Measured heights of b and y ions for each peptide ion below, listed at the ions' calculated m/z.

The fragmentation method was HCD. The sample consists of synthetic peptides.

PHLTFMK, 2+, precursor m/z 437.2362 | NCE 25
147.113(34) y1
235.119(57) b2
278.153(11) y2
348.203(6) b3
388.710(100) y6++
425.222(6) y3
449.251(2) b4
526.269(18) y4
596.319(14) b5
639.353(64) y5
727.360(12) b6
776.412(31) y6

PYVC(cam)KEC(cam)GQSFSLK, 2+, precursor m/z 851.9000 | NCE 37
147.113(22) y1
261.123(100) b2
347.229(20) y3
360.192(14) b3
494.297(5) y4
581.329(8) y5
672.308(6) y11++
766.409(7) y7
926.440(19) y8
1055.483(14) y9
1183.578(6) y10
1343.608(18) y11

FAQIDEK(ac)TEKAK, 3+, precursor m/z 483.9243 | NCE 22
147.113(2) y1
218.150(1) y2
219.113(26) b2
346.245(1) y3
347.171(8) b3
373.724(2) y6++
438.245(6) y7++
460.255(1) b4
495.759(14) y8++
552.301(39) y9++
575.282(1) b5
576.335(3) y5
616.330(100) y10++
651.849(56) y11++
990.510(2) y8